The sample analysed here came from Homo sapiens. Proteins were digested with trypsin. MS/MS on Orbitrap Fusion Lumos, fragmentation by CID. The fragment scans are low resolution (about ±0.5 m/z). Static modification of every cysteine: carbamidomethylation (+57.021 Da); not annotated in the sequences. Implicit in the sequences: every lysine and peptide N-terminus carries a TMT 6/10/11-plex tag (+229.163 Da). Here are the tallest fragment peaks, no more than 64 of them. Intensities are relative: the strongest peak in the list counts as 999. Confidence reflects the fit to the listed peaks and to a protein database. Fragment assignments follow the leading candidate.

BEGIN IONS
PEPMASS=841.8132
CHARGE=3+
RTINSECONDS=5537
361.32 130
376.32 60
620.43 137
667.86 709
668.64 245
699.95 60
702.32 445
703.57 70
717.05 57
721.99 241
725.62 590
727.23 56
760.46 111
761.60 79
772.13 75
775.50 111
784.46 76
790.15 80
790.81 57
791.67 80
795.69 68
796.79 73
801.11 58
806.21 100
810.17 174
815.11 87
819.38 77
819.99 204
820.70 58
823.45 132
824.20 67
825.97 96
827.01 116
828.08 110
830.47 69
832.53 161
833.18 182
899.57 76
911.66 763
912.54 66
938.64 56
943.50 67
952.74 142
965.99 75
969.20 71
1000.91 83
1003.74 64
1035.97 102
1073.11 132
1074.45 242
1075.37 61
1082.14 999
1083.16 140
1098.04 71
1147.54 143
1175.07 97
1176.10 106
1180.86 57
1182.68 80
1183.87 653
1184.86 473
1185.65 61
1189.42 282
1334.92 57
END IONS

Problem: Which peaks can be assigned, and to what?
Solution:
- 376.32: y1
- 620.43: y3
- 1334.92: y5
- 725.62: y6^2
- 911.66: y10^2
- 969.20: y11^2
- 1082.14: y13^2
- 721.99: y13^3
- 361.32: b1
- 702.32: b4
- 1074.45: b8
- 1189.42: b9
- 952.74: b11^2
- 1000.91: b12^2
- 1073.11: y13-18^2
- 943.50: b11-18^2
- 667.86: b12^3 or y5^2
- 1075.37: b8 isotope

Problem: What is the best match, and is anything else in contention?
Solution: MPEDGLSDDKKPFK
Conf.: secure

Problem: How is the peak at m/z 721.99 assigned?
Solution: Ion y13^3 is the peak at m/z 721.99: the last 13 residues (PEDGLSDDKKPFK), charge 3+.